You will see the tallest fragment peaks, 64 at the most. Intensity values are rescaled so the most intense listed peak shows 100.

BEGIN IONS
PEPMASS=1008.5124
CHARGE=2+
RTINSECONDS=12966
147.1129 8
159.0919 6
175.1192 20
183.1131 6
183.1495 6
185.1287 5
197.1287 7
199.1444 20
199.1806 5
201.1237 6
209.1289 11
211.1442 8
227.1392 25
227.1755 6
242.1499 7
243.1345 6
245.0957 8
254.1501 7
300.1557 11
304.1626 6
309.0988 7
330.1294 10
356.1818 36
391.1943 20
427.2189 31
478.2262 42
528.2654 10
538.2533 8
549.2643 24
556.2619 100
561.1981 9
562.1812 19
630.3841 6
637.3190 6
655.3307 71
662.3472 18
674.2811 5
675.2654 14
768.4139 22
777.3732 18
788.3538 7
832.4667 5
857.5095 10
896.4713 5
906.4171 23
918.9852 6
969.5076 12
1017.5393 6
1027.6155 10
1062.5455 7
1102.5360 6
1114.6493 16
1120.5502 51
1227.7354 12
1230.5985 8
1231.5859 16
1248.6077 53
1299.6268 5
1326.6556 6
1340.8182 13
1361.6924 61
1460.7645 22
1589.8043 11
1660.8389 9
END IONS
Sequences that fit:
  [Acetyl]-ALEAEVLQLTEDLASSER, probability 85%
PTMs: acetylation on the N-terminus
Molecular formula: C85H142N22O34
Theoretical neutral mass: 2015.0059 Da
Share of listed intensity explained: 76%
Precursor neutral mass: 2015.010 Da
Order not fixed by the main ion series: A1-L2, L9-T10
Identified fragments: b(5)+ at 556.2619, b(6)+ at 655.3307, y(12)+ at 1361.6924, y(11)+ at 1248.6077, y(10)+ at 1120.5502, y(4)+ at 478.2262, b(3)+ at 356.1818, b(4)+ at 427.2189, b(2)+ at 227.1392, y(5)+ at 549.2643, y(8)+ at 906.4171, b(7)+ at 768.4139, y(13)+ at 1460.7645, y(3)+ at 391.1943, a(2)+ at 199.1444, y(1)+ at 175.1192, y(6)+ at 662.3472, y(7)+ at 777.3732, y(11)-NH3+ at 1231.5859, b(2)-H2O+ at 209.1289, AEV internal at 300.1557, y(14)+ at 1589.8043, a(5)+ at 528.2654, EAE internal at 330.1294, y(15)+ at 1660.8389, b(5)-H2O+ at 538.2533, y(11)-H2O+ at 1230.5985, LQ internal at 242.1499, y(10)-H2O+ at 1102.5360, LE internal at 243.1345, b(6)-H2O+ at 637.3190, y(2)+ at 304.1626, LA internal at 185.1287, b(8)+ at 896.4713

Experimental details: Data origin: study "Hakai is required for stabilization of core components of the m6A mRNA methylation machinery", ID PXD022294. This one is from Drosophila melanogaster. Conditions of this sample: strain: S2R+; material: cells; genotype: control knockdown (lacZ dsRNA). Protease: trypsin. Tandem mass spectra were obtained on Q Exactive Plus by means of HCD fragmentation.